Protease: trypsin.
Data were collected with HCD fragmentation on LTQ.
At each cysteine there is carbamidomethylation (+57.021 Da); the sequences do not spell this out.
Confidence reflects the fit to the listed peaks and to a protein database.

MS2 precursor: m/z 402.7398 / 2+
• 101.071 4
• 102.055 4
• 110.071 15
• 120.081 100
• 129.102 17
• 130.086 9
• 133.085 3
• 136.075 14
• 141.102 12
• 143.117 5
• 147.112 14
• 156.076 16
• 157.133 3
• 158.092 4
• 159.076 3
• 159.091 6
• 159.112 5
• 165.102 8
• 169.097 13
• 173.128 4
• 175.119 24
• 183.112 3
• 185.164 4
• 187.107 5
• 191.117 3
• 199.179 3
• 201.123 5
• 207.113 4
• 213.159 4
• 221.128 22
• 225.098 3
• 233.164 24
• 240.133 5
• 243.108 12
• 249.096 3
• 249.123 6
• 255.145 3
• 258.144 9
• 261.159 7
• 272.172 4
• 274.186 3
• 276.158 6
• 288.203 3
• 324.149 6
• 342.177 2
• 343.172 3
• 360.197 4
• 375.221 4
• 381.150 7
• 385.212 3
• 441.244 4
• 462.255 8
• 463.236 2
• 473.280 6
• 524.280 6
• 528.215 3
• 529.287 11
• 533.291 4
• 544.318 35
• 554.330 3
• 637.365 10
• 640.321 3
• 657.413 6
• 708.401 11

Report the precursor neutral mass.
The value is 803.465 Da, the product of (m/z − 1.00728) and 2.

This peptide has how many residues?
Residues: 7.

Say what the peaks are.
imm F	120.081
y1-NH3	158.092
y1	175.119
a2	233.164
b2	261.159
y3-NH3	343.172
y3	360.197
y4	473.280
y5	544.318

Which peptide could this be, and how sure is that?
#1 FLAINAR (90%)
#2 FLNAAIR (5%)
Different peptides fit this precursor.

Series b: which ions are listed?
b2.

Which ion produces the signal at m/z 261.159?
The m/z 261.159 peak is b2, meaning the first 2 residues (FL), charge 1+.

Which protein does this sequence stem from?
Protein RETICULATA-RELATED 1, chloroplastic (AN1_LOCUS23219, A0A654G4D5), residues 212 to 218 (other genes whose proteins hold it: 5).